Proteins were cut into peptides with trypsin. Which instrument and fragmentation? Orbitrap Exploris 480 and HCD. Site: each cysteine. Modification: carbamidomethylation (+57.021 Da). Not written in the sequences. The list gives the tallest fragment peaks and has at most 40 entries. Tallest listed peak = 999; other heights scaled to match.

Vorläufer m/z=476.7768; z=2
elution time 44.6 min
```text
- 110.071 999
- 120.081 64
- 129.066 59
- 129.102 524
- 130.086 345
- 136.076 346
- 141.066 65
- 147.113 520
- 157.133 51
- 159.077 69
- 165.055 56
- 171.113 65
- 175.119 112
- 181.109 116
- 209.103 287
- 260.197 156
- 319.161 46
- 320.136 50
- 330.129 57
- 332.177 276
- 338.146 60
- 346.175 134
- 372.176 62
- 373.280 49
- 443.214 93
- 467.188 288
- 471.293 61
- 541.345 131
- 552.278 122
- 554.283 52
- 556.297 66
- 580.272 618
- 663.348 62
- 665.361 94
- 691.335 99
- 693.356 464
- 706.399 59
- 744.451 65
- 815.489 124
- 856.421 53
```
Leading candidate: HEAELLLK, probability 55%; HAEELLLK, probability 45%
Observed mass: 951.539 Da
Assigned peaks (best match): 110.071 (imm. H), 580.272 (b5), 129.102 (y1-H2O), 147.113 (y1), 693.356 (b6), 130.086 (y1-NH3), 467.188 (b4), 260.197 (y2), 815.489 (y7), 552.278 (a5), 665.361 (a6), 443.214 (int EAEL), 338.146 (b3), 330.129 (int EAE), 320.136 (b3-H2O), 373.280 (y3)